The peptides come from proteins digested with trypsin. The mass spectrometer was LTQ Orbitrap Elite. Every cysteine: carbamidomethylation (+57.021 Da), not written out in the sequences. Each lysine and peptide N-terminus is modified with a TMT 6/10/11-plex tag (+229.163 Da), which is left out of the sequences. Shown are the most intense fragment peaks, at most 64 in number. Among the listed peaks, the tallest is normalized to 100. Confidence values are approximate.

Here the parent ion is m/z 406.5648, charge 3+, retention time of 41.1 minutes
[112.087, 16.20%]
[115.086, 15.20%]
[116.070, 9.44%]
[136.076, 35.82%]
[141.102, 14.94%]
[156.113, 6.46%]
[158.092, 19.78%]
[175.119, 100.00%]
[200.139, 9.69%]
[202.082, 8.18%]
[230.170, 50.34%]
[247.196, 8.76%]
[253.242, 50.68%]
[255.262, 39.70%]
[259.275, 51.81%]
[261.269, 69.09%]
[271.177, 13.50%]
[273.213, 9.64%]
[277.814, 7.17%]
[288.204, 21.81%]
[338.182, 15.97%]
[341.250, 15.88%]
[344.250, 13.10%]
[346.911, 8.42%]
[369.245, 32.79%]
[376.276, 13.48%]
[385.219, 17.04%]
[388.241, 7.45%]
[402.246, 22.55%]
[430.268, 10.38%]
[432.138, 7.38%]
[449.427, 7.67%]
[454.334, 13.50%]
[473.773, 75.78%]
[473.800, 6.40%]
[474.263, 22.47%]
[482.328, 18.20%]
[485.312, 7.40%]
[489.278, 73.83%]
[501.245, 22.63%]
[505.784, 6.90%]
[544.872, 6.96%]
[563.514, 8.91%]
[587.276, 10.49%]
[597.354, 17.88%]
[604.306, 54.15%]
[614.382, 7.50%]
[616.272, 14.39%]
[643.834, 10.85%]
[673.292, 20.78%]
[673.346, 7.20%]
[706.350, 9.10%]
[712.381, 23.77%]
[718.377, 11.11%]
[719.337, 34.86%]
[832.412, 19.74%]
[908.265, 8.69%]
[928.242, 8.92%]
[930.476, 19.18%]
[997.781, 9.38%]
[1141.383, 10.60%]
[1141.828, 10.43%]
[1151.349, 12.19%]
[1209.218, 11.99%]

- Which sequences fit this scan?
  {"RIDDSNIR": "99%"}

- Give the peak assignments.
  112.087 = immonium R-NH3 | 158.092 = y(1)-NH3 | 175.119 = y(1) | 230.170 = cleaved tag | 271.177 = y(2)-NH3 | 288.204 = y(2) | 385.219 = y(3)-NH3 | 402.246 = y(3) | 432.138 = int(DDSN) | 482.328 = b(2)-NH3 | 489.278 = y(4) | 587.276 = y(5)-NH3 | 597.354 = b(3)-NH3 | 604.306 = y(5) | 614.382 = b(3) | 712.381 = b(4)-NH3 | 719.337 = y(6) | 832.412 = y(7) | 930.476 = b(6)

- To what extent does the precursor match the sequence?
  Calculated m/z: 406.5648; error: -0.1 ppm.